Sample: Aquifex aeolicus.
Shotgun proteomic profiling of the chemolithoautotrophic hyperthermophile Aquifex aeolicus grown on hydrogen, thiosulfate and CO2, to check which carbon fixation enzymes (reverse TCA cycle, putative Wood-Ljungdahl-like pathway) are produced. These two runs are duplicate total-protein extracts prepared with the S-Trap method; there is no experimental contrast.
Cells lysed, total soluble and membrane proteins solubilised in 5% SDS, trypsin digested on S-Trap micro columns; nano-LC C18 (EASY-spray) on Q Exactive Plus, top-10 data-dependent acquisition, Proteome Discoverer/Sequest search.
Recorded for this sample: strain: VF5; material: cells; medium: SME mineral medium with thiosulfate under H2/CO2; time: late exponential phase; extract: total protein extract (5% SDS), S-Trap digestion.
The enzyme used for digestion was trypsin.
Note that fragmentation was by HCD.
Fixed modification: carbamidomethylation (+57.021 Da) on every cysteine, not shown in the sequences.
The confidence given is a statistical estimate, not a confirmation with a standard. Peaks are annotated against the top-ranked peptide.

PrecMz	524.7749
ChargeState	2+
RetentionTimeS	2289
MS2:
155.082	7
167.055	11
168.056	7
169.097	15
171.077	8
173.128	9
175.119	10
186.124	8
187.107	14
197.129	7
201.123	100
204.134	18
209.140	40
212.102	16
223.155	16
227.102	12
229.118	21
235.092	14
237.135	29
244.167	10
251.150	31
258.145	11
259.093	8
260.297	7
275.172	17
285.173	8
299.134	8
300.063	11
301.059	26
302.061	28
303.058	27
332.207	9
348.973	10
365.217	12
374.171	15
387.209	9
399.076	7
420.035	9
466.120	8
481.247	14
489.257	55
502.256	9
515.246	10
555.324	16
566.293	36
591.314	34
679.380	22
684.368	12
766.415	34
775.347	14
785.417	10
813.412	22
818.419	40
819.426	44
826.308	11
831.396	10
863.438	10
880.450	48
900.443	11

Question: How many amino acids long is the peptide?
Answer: Residue count: 10.

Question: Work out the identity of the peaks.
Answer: b2+ (169.097), y2-H2O+ (186.124), y2-NH3+ (187.107), y2+ (204.134), y3-NH3+ (258.145), y3+ (275.172), PNS internal (299.134), y9++ (489.257), y5+ (566.293), y6+ (679.380), y7+ (766.415), y8-NH3+ (863.438), y8+ (880.450)

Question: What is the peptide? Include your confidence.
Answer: APNSIYQAGK 99%

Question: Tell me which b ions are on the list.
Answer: b2.

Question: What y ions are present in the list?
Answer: y2, y3, y5, y6, y7, y8 and y9.